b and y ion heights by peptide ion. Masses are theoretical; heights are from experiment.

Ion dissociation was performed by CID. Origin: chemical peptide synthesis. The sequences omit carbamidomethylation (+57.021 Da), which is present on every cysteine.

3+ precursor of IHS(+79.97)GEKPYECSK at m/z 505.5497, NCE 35
209.578 2 b3++
234.145 17 y2
251.150 43 b2
302.610 3 b5++
366.657 7 b6++
392.171 100 y6++
394.175 7 y3
415.184 3 b7++
418.149 3 b3
456.218 38 y7++
475.170 5 b4
496.716 36 b8++
523.218 10 y4
549.250 31 y9++
561.237 5 b9++
604.213 33 b5
632.749 83 y10++
641.252 2 b10++
684.768 5 b11++
686.281 10 y5
701.279 22 y11++
732.308 19 b6
783.334 55 y6
911.429 2 y7

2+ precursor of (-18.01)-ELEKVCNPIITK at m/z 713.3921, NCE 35
248.160 19 y2
343.216 2 y6++
354.166 2 b3
361.245 17 y3
428.205 2 b7++
474.329 2 y4
476.731 4 b8++
482.261 7 b4
533.273 3 b9++
536.813 29 y9++
571.381 28 y5
581.329 57 b5
601.334 6 y10++
640.339 6 b11++
685.424 20 y6
741.360 10 b6
845.455 100 y7
855.403 34 b7
944.523 60 y8
952.456 2 b8
1065.540 28 b9
1072.618 4 y9
1178.624 33 b10
1279.672 7 b11

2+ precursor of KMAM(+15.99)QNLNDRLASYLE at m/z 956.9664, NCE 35
666.332 3 b11++
695.361 3 y6
701.850 15 b12++
718.362 6 y12++
745.366 12 b13++
791.880 6 y13++
826.898 35 b14++
833.401 9 b7
851.462 82 y7
883.440 100 b15++
892.919 9 y15++
947.444 15 b8
966.489 6 y8
1062.471 24 b9
1080.532 15 y9
1193.616 9 y10
1218.572 3 b10
1307.659 12 y11
1331.656 3 b11
1402.693 6 b12
1435.718 6 y12
1653.790 6 y14

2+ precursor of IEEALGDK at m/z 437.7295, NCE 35
147.113 1 y1
216.626 3 y4++
243.134 40 b2
262.140 1 y2
319.161 9 y3
372.177 7 b3
432.245 2 y4
443.214 2 b4
503.282 13 y5
556.298 3 b5
632.325 100 y6
728.346 2 b7
761.368 23 y7

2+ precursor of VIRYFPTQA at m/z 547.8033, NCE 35
213.160 1 b2
218.114 6 y2
319.161 2 y3
369.261 8 b3
388.726 3 b6++
416.214 48 y4
439.250 7 b7++
503.279 100 b8++
532.324 3 b4
563.282 3 y5
679.393 64 b5
726.346 6 y6
776.445 4 b6
877.493 24 b7
882.447 7 y7

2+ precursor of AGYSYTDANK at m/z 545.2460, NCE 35
261.156 6 y2
274.637 4 y5++
292.129 23 b3
332.193 18 y3
356.169 4 y6++
379.161 29 b4
399.685 3 y7++
447.220 40 y4
481.217 90 y8++
509.727 12 y9++
643.272 9 b6
711.331 71 y6
758.299 11 b7
798.363 100 y7
829.336 6 b8
943.379 14 b9
961.426 11 y8
1018.448 5 y9

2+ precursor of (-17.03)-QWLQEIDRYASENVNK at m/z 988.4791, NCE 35
360.224 6 y3
411.203 10 b3
474.267 23 y4
526.762 4 b8++
539.261 9 b4
540.775 8 y9++
598.289 2 y10++
603.310 7 y5
608.293 4 b9++
643.812 3 b10++
654.831 4 y11++
668.304 29 b5
687.328 7 b11++
690.342 31 y6
719.352 6 y12++
751.849 2 b12++
761.379 13 y7
781.388 5 b6
783.381 8 y13++
808.871 3 b13++
839.923 10 y14++
858.405 19 b14++
896.415 3 b7
915.426 5 b15++
924.442 28 y8
932.963 8 y15++
1052.516 35 b8
1080.543 66 y9
1195.570 17 y10
1215.579 29 b9
1286.616 100 b10
1308.654 12 y11
1373.648 27 b11
1437.697 7 y12
1502.691 59 b12
1565.755 2 y13
1616.734 34 b13
1715.802 51 b14
1829.845 15 b15

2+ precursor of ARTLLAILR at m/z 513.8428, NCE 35
175.119 40 y1
228.146 18 b2
288.203 11 y2
313.703 2 b6++
329.193 5 b3
370.245 2 b7++
401.287 15 y3
426.787 2 b8++
442.277 4 b4
472.324 42 y4
478.324 11 y8++
555.361 11 b5
585.408 43 y5
626.398 41 b6
698.492 33 y6
739.482 76 b7
799.540 100 y7
852.567 76 b8

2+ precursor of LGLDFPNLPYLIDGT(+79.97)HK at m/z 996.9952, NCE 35
284.197 1 b3
399.224 9 b4
465.186 2 y3
513.736 2 y8++
522.207 16 y4
546.292 25 b5
562.263 4 y9++
637.234 38 y5
643.345 12 b6
675.826 19 y11++
724.353 24 y12++
750.318 15 y6
757.388 12 b7
797.887 71 y13++
863.402 20 y7
870.472 49 b8
911.942 35 y15++
923.942 9 b16++
940.453 52 y16++
967.525 14 b9
1026.466 18 y8
1123.518 100 y9
1130.588 5 b10
1236.602 17 y10
1243.672 13 b11
1350.645 20 y11
1356.756 25 b12
1447.698 81 y12
1471.783 27 b13
1528.805 4 b14
1594.766 12 y13
1709.819 3 b15

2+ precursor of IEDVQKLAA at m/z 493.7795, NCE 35
161.092 14 y2
243.134 41 b2
274.176 2 y3
357.195 2 b6++
358.161 15 b3
372.716 2 y7++
402.271 12 y4
413.737 24 b7++
437.237 7 y8++
449.256 100 b8++
457.229 19 b4
530.330 21 y5
585.288 18 b5
629.398 12 y6
713.383 10 b6
744.425 96 y7
826.467 49 b7
873.468 7 y8
897.504 8 b8

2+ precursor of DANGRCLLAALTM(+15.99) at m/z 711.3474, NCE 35
267.101 40 y2
301.114 2 b3
358.136 3 b4
380.185 42 y3
450.721 2 b8++
451.222 35 y4
486.240 4 b9++
514.237 5 b5
521.759 7 b10++
522.259 41 y5
532.783 2 y9++
561.294 5 y10++
578.301 15 b11++
618.315 10 y11++
628.824 40 b12++
635.343 21 y6
653.834 12 y12++
674.267 9 b6
748.427 5 y7
787.352 17 b7
900.436 56 b8
908.458 5 y8
971.473 76 b9
1042.510 100 b10
1064.559 5 y9
1121.581 2 y10
1155.594 76 b11
1256.642 25 b12

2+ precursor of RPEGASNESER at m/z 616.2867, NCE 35
175.119 13 y1
254.161 39 b2
383.204 35 b3
391.194 70 y3
440.225 4 b4
511.262 9 b5
520.236 26 y4
529.231 13 b10++
538.236 52 y10++
598.294 78 b6
634.279 22 y5
712.337 13 b7
721.311 9 y6
792.348 4 y7
841.380 100 b8
849.370 91 y8
928.412 17 b9
978.412 57 y9
1057.454 83 b10
1075.465 87 y10

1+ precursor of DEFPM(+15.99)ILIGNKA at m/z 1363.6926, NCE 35
489.198 2 b4
502.298 18 y5
615.382 29 y6
636.233 4 b5
728.466 12 y7
749.317 13 b6
862.401 35 b7
875.502 3 y8
972.555 61 y9
975.486 50 b8
1032.507 15 b9
1119.623 59 y10
1146.550 16 b10
1248.666 100 y11
1274.645 29 b11

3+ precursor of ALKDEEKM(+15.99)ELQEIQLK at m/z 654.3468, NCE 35
260.197 7 y2
313.223 3 b3
388.255 6 y3
407.719 1 b7++
428.250 11 b4
436.266 3 y7++
481.237 6 b8++
500.787 2 y8++
501.340 23 y4
545.758 7 b9++
557.293 12 b5
574.305 11 y9++
602.300 26 b10++
630.382 43 y5
638.352 14 y10++
666.329 3 b11++
686.336 13 b6
702.874 19 y11++
730.851 15 b12++
758.441 62 y6
767.395 16 y12++
787.393 11 b13++
814.430 15 b7
824.909 100 y13++
851.422 9 b14++
871.525 21 y7
888.956 73 y14++
907.964 15 b15++
945.498 3 y15++
961.466 1 b8
1000.567 17 y8
1090.509 1 b9
1147.603 5 y9
1203.593 3 b10